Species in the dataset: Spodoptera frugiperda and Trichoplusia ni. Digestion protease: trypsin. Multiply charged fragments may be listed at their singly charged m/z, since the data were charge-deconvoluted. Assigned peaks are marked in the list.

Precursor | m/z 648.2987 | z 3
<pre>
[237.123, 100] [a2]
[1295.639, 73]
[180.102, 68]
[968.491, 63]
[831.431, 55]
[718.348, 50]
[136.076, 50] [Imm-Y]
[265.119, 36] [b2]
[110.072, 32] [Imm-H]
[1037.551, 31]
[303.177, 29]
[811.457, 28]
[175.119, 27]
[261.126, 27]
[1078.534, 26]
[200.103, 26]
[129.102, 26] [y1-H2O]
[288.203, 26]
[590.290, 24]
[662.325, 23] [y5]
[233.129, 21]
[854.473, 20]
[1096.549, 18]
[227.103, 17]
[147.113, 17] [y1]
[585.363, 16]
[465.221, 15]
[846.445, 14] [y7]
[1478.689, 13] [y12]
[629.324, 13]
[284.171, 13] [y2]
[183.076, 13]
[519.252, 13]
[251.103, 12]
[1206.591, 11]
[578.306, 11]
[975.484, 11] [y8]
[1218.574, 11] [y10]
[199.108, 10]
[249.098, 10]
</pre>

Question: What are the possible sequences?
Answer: TYAEPYNEEAISQYHK (prob. 99%)

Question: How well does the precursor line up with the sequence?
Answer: Theory gives m/z 648.2988; the error is then -0.1 ppm.

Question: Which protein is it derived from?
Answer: SFRICE_002777 (SFRICE_002777, A0A2H1WBF0, Spodoptera frugiperda), residues 131 to 146 (shared; other genes: 1).